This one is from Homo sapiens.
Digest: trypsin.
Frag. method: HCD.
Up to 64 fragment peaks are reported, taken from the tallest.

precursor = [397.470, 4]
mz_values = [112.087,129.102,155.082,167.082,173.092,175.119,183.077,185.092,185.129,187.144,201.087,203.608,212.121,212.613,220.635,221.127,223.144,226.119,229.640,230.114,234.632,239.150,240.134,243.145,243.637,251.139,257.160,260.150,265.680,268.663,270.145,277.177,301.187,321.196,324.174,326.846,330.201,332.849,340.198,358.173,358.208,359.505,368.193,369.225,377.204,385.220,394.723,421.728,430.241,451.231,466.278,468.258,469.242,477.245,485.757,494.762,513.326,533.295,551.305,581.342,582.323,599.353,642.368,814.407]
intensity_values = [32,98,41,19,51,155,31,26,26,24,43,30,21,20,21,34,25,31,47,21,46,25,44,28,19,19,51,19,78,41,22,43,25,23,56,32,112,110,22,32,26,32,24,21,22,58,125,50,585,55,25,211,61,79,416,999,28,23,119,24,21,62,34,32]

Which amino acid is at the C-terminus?
Residue: arginine (R).

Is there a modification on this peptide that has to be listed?
The answer is no.

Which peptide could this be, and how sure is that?
KQQTLEAEEAKRR
Match confidence: confident
Alternative assignments: none found

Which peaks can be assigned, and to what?
494.762 is y_8++ | 430.241 is y_7++ | 485.757 is y_8-H2O++ | 468.258 is b_4-H2O | 175.119 is y_1 | 394.723 is y_6++ | 551.305 is y_9++ | 330.201 is y_5++ | 265.680 is y_4++ | 599.353 is b_5 | 469.242 is b_4-NH3 | 385.220 is b_3 | 173.092 is int. EA-CO | 257.160 is b_2 | 421.728 is y_7-NH3++ | 234.632 is b_4-H2O++ | 240.134 is b_2-NH3 | 201.087 is int. EA | 642.368 is y_5-NH3 | 358.173 is int. QQT | 112.087 is imm. R-NH3 | 183.077 is int. EA-H2O | 513.326 is y_4-NH3 | 239.150 is b_2-H2O | 581.342 is b_5-H2O | 368.193 is b_3-NH3 | 321.196 is y_5-H2O++ | 582.323 is b_5-NH3 | 230.114 is int. QT | 243.637 is b_4++

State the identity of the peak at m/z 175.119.
The ion y_1 accounts for m/z 175.119: the last residue (R), charge 1+.

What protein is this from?
Drebrin (DBN1, Q16643), residues 238 to 250.

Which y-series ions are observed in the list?
y1, y4, y5, y6, y7, y8 and y9.

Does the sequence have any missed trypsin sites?
Missed sites: 3, after K1, K11 and R12.